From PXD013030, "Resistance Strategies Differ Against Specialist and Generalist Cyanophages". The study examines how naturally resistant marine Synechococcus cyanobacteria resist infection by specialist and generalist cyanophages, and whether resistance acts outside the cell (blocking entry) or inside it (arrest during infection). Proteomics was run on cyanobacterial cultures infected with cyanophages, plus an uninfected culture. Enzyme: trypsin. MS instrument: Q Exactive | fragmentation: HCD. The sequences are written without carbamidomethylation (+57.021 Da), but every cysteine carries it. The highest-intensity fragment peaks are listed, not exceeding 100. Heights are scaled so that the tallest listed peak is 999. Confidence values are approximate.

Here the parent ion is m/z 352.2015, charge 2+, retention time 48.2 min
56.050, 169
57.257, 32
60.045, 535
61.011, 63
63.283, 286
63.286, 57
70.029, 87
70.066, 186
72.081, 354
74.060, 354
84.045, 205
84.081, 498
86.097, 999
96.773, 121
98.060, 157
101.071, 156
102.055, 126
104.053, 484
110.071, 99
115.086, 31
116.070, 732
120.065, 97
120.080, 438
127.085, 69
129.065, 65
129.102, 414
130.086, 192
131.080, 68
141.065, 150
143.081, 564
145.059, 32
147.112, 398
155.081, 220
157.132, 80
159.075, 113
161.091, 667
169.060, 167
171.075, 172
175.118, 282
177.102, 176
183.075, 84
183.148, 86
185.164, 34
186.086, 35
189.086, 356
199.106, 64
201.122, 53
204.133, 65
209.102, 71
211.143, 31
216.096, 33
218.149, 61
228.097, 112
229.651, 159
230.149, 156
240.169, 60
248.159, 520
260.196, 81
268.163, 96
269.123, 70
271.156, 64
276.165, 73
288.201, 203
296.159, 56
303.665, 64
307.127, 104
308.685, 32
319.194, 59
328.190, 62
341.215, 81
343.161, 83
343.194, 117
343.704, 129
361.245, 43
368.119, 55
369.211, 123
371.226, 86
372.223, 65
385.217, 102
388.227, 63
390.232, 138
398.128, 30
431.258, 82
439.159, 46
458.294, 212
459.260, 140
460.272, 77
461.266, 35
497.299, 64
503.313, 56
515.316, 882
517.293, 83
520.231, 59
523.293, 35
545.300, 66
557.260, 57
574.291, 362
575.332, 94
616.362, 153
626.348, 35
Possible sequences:
1. STGPITK	firm
Modified residues: none
Monoisotopic mass: 702.3912 Da
Precursor error: -3.9 ppm
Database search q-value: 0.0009
Neutral mass: 702.388 Da
Identified fragments:
- y1, 147.112
- y2, 248.159
- y3, 361.245
- y4, 458.294
- y4^2+, 229.651
- y5, 515.316
- y6, 616.362
- y6^2+, 308.685
- b2, 189.086
- b4, 343.161
- y1-H2O, 129.102
- y1-NH3, 130.086
- y2-H2O, 230.149
- b2-H2O, 171.075
- b3-H2O, 228.097
- a1, 60.045
- a2, 161.091
- precursor-H2O^2+, 343.194
- internal-GPI, 268.163
- internal-TGPI, 369.211
- immonium P, 70.066
- immonium T, 74.060
- immonium K-NH3, 84.081
- immonium L/I, 86.097